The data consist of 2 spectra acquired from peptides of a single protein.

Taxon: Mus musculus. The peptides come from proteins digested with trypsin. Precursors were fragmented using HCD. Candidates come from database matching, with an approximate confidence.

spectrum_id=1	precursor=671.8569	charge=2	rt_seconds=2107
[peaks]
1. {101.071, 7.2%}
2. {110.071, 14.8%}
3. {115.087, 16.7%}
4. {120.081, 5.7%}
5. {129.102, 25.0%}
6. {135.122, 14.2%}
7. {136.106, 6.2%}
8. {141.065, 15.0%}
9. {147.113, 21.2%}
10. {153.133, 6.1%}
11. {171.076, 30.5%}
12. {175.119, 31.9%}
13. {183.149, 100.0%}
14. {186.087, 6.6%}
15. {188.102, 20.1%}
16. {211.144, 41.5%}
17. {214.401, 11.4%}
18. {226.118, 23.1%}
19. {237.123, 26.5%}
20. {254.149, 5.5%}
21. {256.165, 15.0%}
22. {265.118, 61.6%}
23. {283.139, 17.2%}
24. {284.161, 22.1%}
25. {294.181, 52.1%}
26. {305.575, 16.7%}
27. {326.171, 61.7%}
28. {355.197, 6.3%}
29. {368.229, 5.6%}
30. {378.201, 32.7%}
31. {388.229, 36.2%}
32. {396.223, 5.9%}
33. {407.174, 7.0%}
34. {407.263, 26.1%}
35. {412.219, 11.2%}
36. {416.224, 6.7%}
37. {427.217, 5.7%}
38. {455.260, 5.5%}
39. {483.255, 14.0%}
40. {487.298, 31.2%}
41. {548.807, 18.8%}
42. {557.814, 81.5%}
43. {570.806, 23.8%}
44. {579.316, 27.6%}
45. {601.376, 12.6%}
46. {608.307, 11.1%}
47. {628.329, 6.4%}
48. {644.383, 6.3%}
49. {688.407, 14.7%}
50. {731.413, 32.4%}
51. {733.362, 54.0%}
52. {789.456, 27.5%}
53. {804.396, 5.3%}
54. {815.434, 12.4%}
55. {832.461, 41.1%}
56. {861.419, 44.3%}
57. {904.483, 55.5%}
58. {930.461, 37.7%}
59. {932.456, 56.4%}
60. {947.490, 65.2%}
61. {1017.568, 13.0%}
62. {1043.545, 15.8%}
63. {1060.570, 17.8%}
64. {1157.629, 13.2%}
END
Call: GGAPLDTSR[Deamidated]VNVR
Confidence: high
Not ruled out: -
Assignments: y1 at 175.119; y3 at 388.229; y4 at 487.298; y5 at 644.383; y6 at 731.413; y7 at 832.461; y8 at 947.490; y9 at 1060.570; y10 at 1157.629; y10++ at 579.316; b3 at 186.087; b4 at 283.139; b5 at 396.223; y7-NH3 at 815.434; y8-NH3 at 930.461; y9-NH3 at 1043.545; y10-NH3++ at 570.806; a5 at 368.229; int(GAP) at 226.118; int(PLD) at 326.171; int(PLDT) at 427.217

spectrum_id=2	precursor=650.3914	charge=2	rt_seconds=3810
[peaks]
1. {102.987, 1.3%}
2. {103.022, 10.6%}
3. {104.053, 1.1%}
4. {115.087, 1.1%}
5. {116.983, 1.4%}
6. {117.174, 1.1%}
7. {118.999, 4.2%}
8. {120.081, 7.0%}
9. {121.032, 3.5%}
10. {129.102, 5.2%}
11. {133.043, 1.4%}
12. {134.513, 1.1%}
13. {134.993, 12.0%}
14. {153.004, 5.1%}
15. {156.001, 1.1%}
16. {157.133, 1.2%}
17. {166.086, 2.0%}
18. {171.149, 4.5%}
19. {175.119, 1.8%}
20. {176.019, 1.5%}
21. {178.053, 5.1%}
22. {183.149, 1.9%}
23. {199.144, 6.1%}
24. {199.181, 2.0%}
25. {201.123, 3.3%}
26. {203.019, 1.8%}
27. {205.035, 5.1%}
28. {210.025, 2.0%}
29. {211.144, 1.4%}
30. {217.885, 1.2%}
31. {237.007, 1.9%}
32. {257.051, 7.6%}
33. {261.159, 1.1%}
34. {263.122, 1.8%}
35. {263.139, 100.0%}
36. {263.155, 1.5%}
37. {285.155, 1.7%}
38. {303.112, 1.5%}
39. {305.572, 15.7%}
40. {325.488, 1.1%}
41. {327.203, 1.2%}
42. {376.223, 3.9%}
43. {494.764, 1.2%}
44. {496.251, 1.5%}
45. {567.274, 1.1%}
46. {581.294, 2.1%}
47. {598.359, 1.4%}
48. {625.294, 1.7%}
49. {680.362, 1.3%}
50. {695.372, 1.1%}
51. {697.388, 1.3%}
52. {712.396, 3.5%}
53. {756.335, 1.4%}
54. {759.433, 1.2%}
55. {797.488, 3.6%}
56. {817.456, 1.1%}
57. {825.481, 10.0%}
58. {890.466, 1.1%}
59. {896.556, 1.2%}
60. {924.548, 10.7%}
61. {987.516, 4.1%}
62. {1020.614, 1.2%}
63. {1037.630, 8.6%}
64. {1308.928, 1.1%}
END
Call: KVGEALNLVIPF
Confidence: high
Not ruled out: -
Assignments: y1 at 166.086; y2 at 263.139; y3 at 376.223; b6 at 598.359; b7 at 712.396; b8 at 825.481; b9 at 924.548; b10 at 1037.630; b2-NH3 at 211.144; b7-NH3 at 695.372; b10-NH3 at 1020.614; a8 at 797.488; a9 at 896.556; int(NLV) at 327.203; immonium F at 120.081

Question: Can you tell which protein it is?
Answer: Myosin-binding protein C, fast-type (Mybpc2, Q5XKE0).

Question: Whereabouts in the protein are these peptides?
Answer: KVGEALNLVIPF (848-859), GGAPLDTSRVNVR (872-884).

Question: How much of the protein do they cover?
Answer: 25 of the 1136 residues, or 2%.